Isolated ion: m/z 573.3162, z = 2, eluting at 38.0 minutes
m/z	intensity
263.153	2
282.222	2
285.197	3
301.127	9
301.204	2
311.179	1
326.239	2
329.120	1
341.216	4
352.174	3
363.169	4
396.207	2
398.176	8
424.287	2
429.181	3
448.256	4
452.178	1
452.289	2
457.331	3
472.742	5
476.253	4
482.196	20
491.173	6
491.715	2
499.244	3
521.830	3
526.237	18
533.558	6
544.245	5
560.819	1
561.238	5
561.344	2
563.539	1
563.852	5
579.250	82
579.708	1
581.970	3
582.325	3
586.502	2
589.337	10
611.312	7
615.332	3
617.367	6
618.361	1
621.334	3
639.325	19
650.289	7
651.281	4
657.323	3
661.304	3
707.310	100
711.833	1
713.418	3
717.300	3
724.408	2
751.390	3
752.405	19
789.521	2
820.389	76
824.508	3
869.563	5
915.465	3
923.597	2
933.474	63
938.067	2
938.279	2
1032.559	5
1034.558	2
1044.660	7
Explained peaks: y6 707.31 | y4 579.25 | y7 820.39 | y8 933.47 | y3 482.20 | HY internal 301.13 | PHY internal 398.18 | y5 650.29 | y4-H2O 561.24 | y9 1032.56 | GAPH internal 363.17 | y5 isotope 651.28 | b3 326.24
First choice: LVLIGAPHYY
Confidence: 0.99
Other possibilities: none
Chemical formula: C57H84N12O13
Theoretical neutral mass: 1144.6281 Da
Mass error: -8.9 ppm
Cleavages seen: 7 of 9
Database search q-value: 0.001
Residues whose order the peaks leave open: H8-Y10

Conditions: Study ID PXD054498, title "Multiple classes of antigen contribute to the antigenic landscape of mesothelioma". This one is from Homo sapiens. The study maps the HLA class I immunopeptidome of mesothelioma to find candidate vaccine antigens such as cancer-testis antigens, endogenous retrovirus peptides and modified peptides. This deposit holds four pleural effusion cell samples, one per patient with epithelioid mesothelioma, each analysed once; there is no control group. Pleural effusion cells lysed; HLA class I complexes immunoprecipitated with W6/32 on Protein A resin, eluted with 10% acetic acid, filtered through a 5 kDa cutoff; Evosep One Whisper 20 SPD, timsTOF Pro 2 DDA with iRT peptides. Conditions of this sample: material: pleural effusion cells; clinical group: epithelioid malignant pleural mesothelioma; extract: HLA class I peptides (W6/32 immunoprecipitation). The workflow contained no protease digestion step. The data come from Bruker Daltonics timsTOF series.